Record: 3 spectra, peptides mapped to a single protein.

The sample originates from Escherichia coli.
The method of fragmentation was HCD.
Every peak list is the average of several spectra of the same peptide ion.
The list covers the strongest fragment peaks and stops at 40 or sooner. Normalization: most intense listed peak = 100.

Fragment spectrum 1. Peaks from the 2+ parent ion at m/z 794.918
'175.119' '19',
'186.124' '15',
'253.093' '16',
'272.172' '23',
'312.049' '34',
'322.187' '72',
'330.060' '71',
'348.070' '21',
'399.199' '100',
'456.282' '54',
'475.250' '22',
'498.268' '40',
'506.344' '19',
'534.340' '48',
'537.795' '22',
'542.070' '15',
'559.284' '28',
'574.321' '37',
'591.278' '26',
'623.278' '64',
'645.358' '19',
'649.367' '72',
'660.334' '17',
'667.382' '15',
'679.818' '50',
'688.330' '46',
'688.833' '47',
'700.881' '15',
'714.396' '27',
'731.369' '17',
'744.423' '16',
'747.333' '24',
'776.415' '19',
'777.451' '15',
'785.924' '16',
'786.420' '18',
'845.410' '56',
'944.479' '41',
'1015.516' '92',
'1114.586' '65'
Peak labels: 175.119 (y(1)); 559.284 (y(5)); 660.334 (y(6)); 731.369 (y(7)); 845.410 (y(8)); 944.479 (y(9)); 1015.516 (y(10)); 1114.586 (y(11)); 700.881 (y(14)(2+)); 475.250 (b(5)); 574.321 (b(6)); 645.358 (b(7)); 744.423 (b(8)); 785.924 (precursor-H2O(2+)); 786.420 (precursor-H2O(2+) 13C)
Peptide call: TSTGKVAVNATPESAR, probability 99%

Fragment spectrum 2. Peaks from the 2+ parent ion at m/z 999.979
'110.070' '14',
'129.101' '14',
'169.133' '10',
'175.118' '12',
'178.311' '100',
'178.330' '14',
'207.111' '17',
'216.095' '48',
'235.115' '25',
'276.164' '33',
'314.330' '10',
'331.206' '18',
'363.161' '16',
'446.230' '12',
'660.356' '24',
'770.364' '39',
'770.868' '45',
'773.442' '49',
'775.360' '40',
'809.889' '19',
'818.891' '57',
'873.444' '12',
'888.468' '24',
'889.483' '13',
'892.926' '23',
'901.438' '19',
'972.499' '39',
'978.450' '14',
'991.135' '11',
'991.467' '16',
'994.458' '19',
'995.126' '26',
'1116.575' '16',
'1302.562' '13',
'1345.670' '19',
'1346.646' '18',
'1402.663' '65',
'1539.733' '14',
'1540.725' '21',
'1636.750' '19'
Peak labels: 175.118 (y(1)); 276.164 (y(2)); 660.356 (y(6)); 773.442 (y(7)); 888.468 (y(8)); 1116.575 (y(10)); 1402.663 (y(13)); 1539.733 (y(14)); 770.364 (y(14)(2+)); 818.891 (y(15)(2+)); 216.095 (b(2)); 363.161 (b(3)); 809.889 (y(15)-H2O(2+)); 235.115 (internal PH); 110.070 (imm H); 770.868 (y(14)(2+) 13C); 889.483 (y(8) 13C); 1540.725 (y(14) 13C)
Peptide call: TNFPHGNDDIDIALAETR, probability 99%

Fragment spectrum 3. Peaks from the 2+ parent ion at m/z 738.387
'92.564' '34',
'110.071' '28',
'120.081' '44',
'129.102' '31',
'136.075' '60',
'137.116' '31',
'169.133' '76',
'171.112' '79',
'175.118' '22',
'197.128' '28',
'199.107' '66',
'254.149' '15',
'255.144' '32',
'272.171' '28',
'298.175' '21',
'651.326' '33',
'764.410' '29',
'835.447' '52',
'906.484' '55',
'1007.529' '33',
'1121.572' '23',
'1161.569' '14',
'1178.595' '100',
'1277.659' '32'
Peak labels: 175.118 (y(1)); 272.171 (y(2)); 651.326 (y(5)); 764.410 (y(6)); 835.447 (y(7)); 906.484 (y(8)); 1007.529 (y(9)); 1121.572 (y(10)); 1178.595 (y(11)); 1277.659 (y(12)); 199.107 (b(2)); 298.175 (b(3)); 255.144 (y(2)-NH3); 1161.569 (y(11)-NH3); 171.112 (a(2)); 169.133 (internal PV-CO); 197.128 (internal PV); 254.149 (internal PVG); 136.075 (imm Y)
Peptide call: TPVGNTAAICIYPR, probability 99%

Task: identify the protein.
Deoxyribose-phosphate aldolase (deoC, P0A6L0).

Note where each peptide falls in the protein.
TPVGNTAAICIYPR (38-51), TNFPHGNDDIDIALAETR (74-91), TSTGKVAVNATPESAR (168-183).

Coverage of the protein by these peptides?
Covered residues: 48/259 (19%).